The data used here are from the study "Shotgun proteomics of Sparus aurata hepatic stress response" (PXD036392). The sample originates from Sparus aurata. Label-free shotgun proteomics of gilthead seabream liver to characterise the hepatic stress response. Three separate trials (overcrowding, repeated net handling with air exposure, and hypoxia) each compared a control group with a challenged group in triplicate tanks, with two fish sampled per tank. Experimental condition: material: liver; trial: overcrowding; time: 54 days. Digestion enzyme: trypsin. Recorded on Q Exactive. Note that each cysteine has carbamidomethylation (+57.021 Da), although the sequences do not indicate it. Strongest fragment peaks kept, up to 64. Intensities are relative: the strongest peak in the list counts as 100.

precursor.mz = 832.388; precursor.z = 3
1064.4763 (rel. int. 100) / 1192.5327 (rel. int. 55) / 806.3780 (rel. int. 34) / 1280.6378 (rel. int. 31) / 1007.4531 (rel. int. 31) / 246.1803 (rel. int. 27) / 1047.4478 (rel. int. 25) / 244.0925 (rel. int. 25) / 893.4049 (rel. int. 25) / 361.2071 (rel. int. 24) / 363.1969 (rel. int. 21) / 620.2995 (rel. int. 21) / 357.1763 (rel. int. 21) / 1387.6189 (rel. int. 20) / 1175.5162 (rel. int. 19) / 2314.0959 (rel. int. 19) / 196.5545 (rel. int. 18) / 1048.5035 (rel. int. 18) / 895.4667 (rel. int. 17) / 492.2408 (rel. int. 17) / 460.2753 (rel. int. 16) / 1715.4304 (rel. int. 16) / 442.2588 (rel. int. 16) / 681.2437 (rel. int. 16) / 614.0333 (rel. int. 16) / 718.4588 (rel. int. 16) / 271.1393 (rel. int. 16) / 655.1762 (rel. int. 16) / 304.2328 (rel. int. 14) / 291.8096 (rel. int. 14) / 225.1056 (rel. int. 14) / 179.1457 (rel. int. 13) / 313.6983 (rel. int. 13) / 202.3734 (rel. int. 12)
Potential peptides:
- GDAQAYVELNELQGNSWQETSR (90%)
Explained intensity: 53%
Bonds covered: 9 of 21
From protein: Anion exchange protein (SLC4A1, A0A671YMR7)
Location: 86-107
Organism: Sparus aurata
Observed mass: 2494.142 Da
Order not shown by the fragments: G1-A3, Q4-L12, T20-R22
Fragment annotation: y9 1064.48; y10 1192.53; y6 806.38; y8 1007.45; y9-NH3 1047.45; b3 244.09; y7 893.40; y3 363.20; y5 620.30; internal ELN 357.18; y10-NH3 1175.52; y4 492.24; internal AQA 271.14